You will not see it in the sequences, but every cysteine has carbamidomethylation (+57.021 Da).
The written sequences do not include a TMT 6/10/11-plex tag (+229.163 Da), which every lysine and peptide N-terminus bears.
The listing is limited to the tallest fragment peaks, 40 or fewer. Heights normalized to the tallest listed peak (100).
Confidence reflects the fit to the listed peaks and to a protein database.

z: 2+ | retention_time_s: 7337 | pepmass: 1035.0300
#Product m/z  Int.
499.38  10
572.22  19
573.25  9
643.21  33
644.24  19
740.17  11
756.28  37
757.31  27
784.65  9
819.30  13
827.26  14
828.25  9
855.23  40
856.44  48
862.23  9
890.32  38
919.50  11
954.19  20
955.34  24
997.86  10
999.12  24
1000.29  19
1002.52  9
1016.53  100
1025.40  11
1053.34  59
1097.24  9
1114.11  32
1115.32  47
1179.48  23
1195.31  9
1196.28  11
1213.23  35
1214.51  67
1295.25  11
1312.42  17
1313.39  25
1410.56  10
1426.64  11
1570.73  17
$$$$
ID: GLVCCAYPPGAFVSVSR
Certainty: probable
Competing matches: none
PTMs: only the fixed ones
Chemical formula: C89[13C]4H146N23[15N]O25S2
Matched intensity: 32%
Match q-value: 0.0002
Taxon: Homo sapiens
Order taken from the database: G1-V3, P9-R17
Peaks accounted for:
499.38: b(3)
819.30: b(5)
862.23: a(6)
890.32: b(6)
919.50: y(9)
1016.53: y(10)
1025.40: a(7)
1053.34: b(7)
1179.48: y(11)
1410.56: y(13)
1570.73: y(14)

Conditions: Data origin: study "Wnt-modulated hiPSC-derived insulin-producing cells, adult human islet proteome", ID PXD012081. The sample comes from Homo sapiens. For digestion, trypsin was used. Acquisition: CID on Orbitrap Fusion. MS2 resolution: low (0.5 m/z tolerance).